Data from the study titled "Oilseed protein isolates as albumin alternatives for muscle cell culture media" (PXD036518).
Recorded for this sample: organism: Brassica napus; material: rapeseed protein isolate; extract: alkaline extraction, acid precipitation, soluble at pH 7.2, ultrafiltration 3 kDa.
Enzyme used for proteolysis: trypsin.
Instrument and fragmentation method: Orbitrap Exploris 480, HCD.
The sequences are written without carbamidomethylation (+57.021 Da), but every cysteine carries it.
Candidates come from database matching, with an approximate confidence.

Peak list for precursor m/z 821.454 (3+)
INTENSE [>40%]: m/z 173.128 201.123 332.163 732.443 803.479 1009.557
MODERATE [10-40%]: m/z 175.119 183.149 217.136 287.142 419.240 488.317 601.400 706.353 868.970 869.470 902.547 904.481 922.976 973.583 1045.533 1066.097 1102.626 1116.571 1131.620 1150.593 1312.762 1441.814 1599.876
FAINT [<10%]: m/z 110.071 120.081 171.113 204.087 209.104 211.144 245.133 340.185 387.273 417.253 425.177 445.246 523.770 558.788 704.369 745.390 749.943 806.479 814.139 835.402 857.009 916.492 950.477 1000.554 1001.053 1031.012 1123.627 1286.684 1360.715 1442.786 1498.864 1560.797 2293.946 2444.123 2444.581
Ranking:
1. TVMIPIAHGTEPLEAVAMITVLR: 99%
Molecular formula: C110H188N28O31S2
Calculated mass: 2461.3437 Da
Intensity explained: 80%
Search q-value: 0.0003
Order taken from the database: T1-V2, P5-I6, G9-T10, P12-L13, V21-L22
Fragment ions:
* 110.071 = imm. H
* 171.113 = AV internal
* 173.128 = a2
* 175.119 = y1
* 183.149 = IP-CO internal
* 201.123 = b2
* 209.104 = AH internal
* 211.144 = IP internal
* 217.136 = MI-CO internal
* 245.133 = MI internal
* 332.163 = b3
* 340.185 = EPL internal
* 387.273 = y3
* 417.253 = a4
* 419.240 = PIAH internal
* 425.177 = HGTE internal
* 445.246 = b4
* 488.317 = y4
* 601.400 = y5
* 732.443 = y6
* 745.390 = b14²⁺
* 803.479 = y7
* 868.970 = y16²⁺
* 869.470 = y16²⁺ iso1
* 902.547 = y8
* 904.481 = y17²⁺
* 973.583 = y9
* 1000.554 = y19-H2O²⁺
* 1001.053 = y19-NH3²⁺
* 1009.557 = y19²⁺
* 1066.097 = y20²⁺
* 1102.626 = y10
* 1131.620 = y21²⁺
* 1150.593 = b11
* 1312.762 = y12
* 1360.715 = b13
* 1441.814 = y13
* 1560.797 = b15
* 1599.876 = y15